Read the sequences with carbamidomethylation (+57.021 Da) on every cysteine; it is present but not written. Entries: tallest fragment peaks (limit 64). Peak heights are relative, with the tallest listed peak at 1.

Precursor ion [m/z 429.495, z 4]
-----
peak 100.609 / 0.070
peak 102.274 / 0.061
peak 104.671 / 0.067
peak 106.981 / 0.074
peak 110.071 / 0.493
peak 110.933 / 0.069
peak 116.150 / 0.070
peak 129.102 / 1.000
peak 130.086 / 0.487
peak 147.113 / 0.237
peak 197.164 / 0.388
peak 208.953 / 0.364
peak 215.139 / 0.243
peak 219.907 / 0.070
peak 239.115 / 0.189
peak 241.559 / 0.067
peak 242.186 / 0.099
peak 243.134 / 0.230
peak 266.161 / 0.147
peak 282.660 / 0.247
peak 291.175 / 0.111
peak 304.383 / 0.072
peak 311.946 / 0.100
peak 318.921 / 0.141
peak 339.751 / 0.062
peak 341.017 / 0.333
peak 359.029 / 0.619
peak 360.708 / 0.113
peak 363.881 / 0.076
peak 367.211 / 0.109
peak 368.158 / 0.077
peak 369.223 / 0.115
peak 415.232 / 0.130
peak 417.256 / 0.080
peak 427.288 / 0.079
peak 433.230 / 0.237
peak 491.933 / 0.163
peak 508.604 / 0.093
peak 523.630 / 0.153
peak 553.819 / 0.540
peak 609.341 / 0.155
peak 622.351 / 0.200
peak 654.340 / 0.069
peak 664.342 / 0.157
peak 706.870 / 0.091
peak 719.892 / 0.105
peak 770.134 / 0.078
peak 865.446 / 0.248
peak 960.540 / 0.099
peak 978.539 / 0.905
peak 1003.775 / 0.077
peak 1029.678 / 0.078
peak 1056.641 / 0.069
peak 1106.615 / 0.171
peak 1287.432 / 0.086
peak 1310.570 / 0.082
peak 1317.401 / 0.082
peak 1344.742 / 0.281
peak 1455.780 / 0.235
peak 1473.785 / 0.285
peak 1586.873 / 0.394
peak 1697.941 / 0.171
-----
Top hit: KIETHKLTFRENAK, firm, 99%
PTMs: none
Molecular formula: C76H127N23O22
Calculated mass: 1713.9526 Da
Source protein: Microtubule-associated protein tau (MAPT, P10636)
Taxon: Homo sapiens
Observed mass: 1713.951 Da
Order not shown by the fragments: T8-A13
Fragment ions: 147.113 y_1; 865.446 y_7; 433.230 y_7(2+); 978.539 y_8; 553.819 y_9(2+); 622.351 y_10(2+); 415.232 y_10(3+); 1344.742 y_11; 1473.785 y_12; 491.933 y_12(3+); 1586.873 y_13; 242.186 b_2; 609.341 b_5; 369.223 b_6(2+); 523.630 b_13(3+); 129.102 y_1-H2O; 130.086 y_1-NH3; 960.540 y_8-H2O; 1455.780 y_12-H2O; 360.708 b_6-NH3(2+); 417.256 b_7-NH3(2+); 215.139 int(LT); 239.115 int(TH); 243.134 int(IE); 266.161 int(HK); 367.211 int(THK); 368.158 int(ETH); 110.071 Imm-H

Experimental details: Taxonomy: Homo sapiens. Digestion was done with trypsin. These spectra were measured on LTQ Orbitrap Velos.